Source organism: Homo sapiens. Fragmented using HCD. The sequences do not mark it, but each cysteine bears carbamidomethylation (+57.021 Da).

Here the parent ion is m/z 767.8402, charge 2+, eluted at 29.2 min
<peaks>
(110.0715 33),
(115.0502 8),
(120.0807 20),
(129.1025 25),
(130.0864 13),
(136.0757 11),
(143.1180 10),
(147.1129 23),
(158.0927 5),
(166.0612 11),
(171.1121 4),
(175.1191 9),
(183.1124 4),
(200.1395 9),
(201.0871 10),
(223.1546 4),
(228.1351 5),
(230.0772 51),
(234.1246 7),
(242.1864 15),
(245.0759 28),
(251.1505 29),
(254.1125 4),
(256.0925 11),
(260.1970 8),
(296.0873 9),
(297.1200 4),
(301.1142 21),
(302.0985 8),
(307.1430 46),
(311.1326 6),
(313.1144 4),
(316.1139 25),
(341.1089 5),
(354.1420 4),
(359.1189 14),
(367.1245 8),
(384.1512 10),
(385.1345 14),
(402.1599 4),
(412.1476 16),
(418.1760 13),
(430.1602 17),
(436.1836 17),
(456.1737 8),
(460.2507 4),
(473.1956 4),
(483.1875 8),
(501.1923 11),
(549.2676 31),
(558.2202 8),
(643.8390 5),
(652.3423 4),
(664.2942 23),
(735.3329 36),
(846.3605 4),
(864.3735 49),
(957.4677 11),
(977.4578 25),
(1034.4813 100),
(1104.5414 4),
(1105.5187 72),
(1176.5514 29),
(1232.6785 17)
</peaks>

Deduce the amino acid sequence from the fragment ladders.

Precursor at m/z 767.8402 and 2+, hence neutral mass 1533.666 Da.

Reading the y ions from the C-terminus, with water plus a proton (19.018) as the start:
y1 147.1129: +128.0951 = K
y2 307.1430: +160.0301 = C(+57.02)
y3 436.1836: +129.0406 = E
y4 549.2676: +113.0840 = L/I
y5 664.2942: +115.0266 = D
y6 735.3329: +71.0387 = A
y7 864.3735: +129.0406 = E
y8 977.4578: +113.0843 = L/I
y9 1034.4813: +57.0235 = G
y10 1105.5187: +71.0374 = A
y11 1176.5514: +71.0327 = A
Last y ion to MH+: 358.12 = residues not identified by this step

b ions read from the N-terminal end; the starting point is a proton (1.007):
b 115.0502: +114.0429 = tentatively N, or G + G
b 230.0772: +115.0270 = D
b 359.1189: +129.0417 = E
b 430.1602: +71.0413 = A
b 501.1923: +71.0321 = A
b 558.2202: +57.0279 = G

Sequence with mass gaps: <gap 114.0429>DEAAGLEADLECK. Each L may be isoleucine.

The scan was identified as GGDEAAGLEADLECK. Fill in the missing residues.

114.0429: GG, 114.043 by calculation
The peptide's calculated mass is 1533.662 Da.

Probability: 99%
Annotated peaks: 147.1129 is y1 | 307.1430 is y2 | 436.1836 is y3 | 549.2676 is y4 | 664.2942 is y5 | 735.3329 is y6 | 864.3735 is y7 | 977.4578 is y8 | 1034.4813 is y9 | 1105.5187 is y10 | 1176.5514 is y11 | 115.0502 is b2 | 230.0772 is b3 | 359.1189 is b4 | 430.1602 is b5 | 501.1923 is b6 | 558.2202 is b7 | 129.1025 is y1-18 | 130.0864 is y1-17 | 418.1760 is y3-18 | 846.3605 is y7-18 | 341.1089 is b4-18 | 412.1476 is b5-18 | 483.1875 is b6-18 | 402.1599 is a5 | 473.1956 is a6 | 143.1180 is int(GL-28) | 171.1121 is int(GL) | 201.0871 is int(EA) | 245.0759 is int(DE) | 302.0985 is int(GDE) | 316.1139 is int(DEA)